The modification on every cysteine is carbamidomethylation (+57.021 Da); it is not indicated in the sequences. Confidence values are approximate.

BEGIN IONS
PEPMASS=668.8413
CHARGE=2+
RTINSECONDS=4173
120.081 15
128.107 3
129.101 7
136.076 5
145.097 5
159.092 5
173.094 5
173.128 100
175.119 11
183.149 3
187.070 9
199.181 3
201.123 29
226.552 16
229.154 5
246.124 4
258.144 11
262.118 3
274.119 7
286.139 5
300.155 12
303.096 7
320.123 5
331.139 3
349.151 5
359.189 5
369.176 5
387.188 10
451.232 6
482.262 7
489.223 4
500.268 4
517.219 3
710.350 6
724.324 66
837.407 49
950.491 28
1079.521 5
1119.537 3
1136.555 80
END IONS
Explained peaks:
175.119: y1 +R
451.232: y3 +FE
724.324: y6 +GSE
837.407: y7 +I
950.491: y8 +L
1136.555: y10 +GE
201.123: b2 +TV
258.144: b3 +G
387.188: b4 +E
500.268: b5 +L
1119.537: y10-NH3
369.176: b4-H2O
482.262: b5-H2O
173.128: a2
359.189: a4
187.070: int. GE
286.139: int. VGE
300.155: int. GEL
120.081: F immonium
Potential peptides: {"TVGELIGSEFER": "99%"}
Mods: none; Chemical formula: C58H93N15O21; Intensity explained: 81%; Bond coverage: 7 of 11; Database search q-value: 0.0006

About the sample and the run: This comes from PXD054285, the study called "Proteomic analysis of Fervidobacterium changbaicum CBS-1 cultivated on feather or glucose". The sample was prepared from Fervidobacterium changbaicum. The sample: strain: CBS-1; genome: CP026721. Proteolysis was carried out with trypsin. Instrument of acquisition: Orbitrap Exploris 480.